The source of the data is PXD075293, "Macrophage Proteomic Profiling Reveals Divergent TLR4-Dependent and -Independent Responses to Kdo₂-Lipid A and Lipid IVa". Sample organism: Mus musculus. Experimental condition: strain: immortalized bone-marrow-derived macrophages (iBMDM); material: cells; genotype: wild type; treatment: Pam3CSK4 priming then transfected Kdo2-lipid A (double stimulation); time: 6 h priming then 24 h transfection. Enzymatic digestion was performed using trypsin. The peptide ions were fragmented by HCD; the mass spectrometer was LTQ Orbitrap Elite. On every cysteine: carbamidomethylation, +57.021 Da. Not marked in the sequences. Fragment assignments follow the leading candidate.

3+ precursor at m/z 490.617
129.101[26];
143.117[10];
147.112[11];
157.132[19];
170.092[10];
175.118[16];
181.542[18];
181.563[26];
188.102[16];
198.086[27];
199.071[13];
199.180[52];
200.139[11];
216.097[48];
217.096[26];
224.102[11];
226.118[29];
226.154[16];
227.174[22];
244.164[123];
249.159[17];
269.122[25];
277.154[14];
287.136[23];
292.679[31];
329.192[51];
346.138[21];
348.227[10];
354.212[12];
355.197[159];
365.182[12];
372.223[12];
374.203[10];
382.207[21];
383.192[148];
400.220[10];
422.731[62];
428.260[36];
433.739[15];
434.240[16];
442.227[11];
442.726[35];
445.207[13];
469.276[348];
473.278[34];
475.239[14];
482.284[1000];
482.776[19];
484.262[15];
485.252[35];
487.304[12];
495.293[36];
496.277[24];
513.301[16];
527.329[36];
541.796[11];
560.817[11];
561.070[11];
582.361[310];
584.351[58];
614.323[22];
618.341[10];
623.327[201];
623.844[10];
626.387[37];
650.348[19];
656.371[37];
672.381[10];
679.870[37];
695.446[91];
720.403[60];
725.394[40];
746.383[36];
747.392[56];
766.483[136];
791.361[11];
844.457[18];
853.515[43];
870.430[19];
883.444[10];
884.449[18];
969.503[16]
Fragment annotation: y1 +K 147.11 | y8^2+ 487.30 | b4 383.19 | b8 870.43 | b9 +V 969.50 | y1-18 129.10 | b4-18 365.18 | a2 143.12 | a4 355.20
Leading candidate: IGPDNLPYVQILK (prob. 90%)
Modifications: none
Chemical formula: C69H112N16O19
Intensity explained: 10%
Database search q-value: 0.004
Measured neutral mass: 1468.829 Da
Order taken from the database: I1-D4, L6-Y8, Q10-L12
Likely interfering peptide: QSAILPQPK [z=2] - b2 216.10 | y2 244.16 | b3 287.14 | y3 372.22 | b4 400.22 | y4 469.28 | b5 513.30 | y5 582.36 | y6 695.45 | y7 766.48 | y8 853.52